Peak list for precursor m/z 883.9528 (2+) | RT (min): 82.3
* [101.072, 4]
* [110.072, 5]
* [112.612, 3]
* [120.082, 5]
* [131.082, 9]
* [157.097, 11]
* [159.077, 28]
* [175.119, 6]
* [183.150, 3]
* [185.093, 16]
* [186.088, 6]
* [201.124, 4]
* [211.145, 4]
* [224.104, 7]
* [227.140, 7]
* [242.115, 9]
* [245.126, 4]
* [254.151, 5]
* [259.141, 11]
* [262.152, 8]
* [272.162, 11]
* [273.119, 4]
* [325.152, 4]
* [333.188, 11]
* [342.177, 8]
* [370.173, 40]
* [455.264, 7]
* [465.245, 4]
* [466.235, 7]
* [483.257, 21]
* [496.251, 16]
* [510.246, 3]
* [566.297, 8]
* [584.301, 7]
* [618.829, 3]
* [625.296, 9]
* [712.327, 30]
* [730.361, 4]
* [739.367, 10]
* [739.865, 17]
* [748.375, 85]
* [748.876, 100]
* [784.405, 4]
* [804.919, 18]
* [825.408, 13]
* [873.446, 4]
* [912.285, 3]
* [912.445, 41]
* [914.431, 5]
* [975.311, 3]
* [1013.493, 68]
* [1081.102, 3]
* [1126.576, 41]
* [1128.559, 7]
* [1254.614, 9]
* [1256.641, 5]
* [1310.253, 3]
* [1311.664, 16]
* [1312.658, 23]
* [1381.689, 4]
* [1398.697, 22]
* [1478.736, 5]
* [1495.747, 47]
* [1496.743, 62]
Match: SALPSGQLTSLSEYASR - 99%
Backbone bonds with an ion: 14 of 16
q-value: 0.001
Protein: Heat shock protein 75 kDa, mitochondrial (TRAP1, Q12931)
Protein positions: 473-489
Taxon: Homo sapiens
Precursor neutral mass: 1765.891 Da
Assignments: 101.072 -> immonium Q, 131.082 -> a2, 157.097 -> int PS-CO, 159.077 -> b2, 175.119 -> y1, 183.150 -> int LP-CO, 185.093 -> int PS, 186.088 -> int GQ, 201.124 -> int SL, 211.145 -> int LP, 224.104 -> int PSG-H2O, 242.115 -> int PSG, 245.126 -> y2-NH3, 254.151 -> b3-H2O, 262.152 -> y2, 272.162 -> b3, 273.119 -> int SGQ, 333.188 -> y3, 370.173 -> int PSGQ, 483.257 -> int PSGQL, 496.251 -> y4, 584.301 -> int PSGQLT, 625.296 -> y5, 712.327 -> y6, 739.367 -> y14-H2O++, 739.865 -> y14-NH3++, 748.375 -> y14++, 748.876 -> y14++ 13C, 804.919 -> y15++, 825.408 -> y7, 912.445 -> y8, 1013.493 -> y9, 1126.576 -> y10, 1311.664 -> y12, 1312.658 -> y12 13C, 1398.697 -> y13, 1495.747 -> y14, 1496.743 -> y14 13C

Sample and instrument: Sampled organism(s): Homo sapiens. Experimental condition: strain: SNU-16; material: cells; health: stomach cancer; fraction: fraction 6. The digest was prepared with trypsin. The instrument in this experiment was Q Exactive; ions were fragmented by HCD.